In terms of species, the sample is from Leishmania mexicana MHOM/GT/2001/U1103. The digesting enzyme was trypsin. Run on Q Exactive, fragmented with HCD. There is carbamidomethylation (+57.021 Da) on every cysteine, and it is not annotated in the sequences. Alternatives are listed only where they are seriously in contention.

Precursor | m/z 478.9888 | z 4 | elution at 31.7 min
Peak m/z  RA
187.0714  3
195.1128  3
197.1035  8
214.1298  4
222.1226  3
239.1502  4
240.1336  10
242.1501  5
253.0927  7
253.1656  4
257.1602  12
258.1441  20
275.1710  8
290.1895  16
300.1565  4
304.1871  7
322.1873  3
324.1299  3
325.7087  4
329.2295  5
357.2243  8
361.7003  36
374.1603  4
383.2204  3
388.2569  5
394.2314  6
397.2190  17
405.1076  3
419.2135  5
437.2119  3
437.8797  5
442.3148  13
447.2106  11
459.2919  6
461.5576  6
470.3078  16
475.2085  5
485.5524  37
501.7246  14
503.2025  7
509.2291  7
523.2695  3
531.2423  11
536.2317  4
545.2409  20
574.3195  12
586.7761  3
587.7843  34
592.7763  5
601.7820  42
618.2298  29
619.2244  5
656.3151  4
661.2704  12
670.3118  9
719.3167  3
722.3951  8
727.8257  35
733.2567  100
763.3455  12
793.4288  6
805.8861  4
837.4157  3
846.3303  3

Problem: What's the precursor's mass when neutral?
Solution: 1911.926 Da = 4 × (m/z − 1.00728).

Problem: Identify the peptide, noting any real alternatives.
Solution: GRCEDDLRSLHDAIQK, 0.99

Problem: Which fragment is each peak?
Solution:
mz,ion
275.1710,y2
388.2569,y3
459.2919,y4
574.3195,y5
394.2314,y10+++
214.1298,b2
374.1603,b3
503.2025,b4
618.2298,b5
733.2567,b6
501.7246,b8++
545.2409,b9++
601.7820,b10++
670.3118,b11++
447.2106,b11+++
727.8257,b12++
485.5524,b12+++
763.3455,b13++
509.2291,b13+++
257.1602,y2-H2O
258.1441,y2-NH3
197.1035,b2-NH3
536.2317,b9-H2O++
592.7763,b10-H2O++
719.3167,b12-NH3++
475.2085,a4
187.0714,internal DA
242.1501,internal IQ
253.0927,internal HD
300.1565,internal DAI
324.1299,internal HDA
357.2243,internal LRS
405.1076,internal CED
437.2119,internal LHDA
470.3078,internal LRSL

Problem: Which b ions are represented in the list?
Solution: b2, b3, b4, b5, b6, b8, b9, b10, b11, b12 and b13.

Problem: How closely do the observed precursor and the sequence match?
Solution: The error is +2.1 ppm, given a calculated m/z of 478.9878.

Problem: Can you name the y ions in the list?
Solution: y2, y3, y4, y5 and y10.

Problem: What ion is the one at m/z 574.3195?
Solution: It is y5 at m/z 574.3195: the last 5 residues (DAIQK), charge 1+.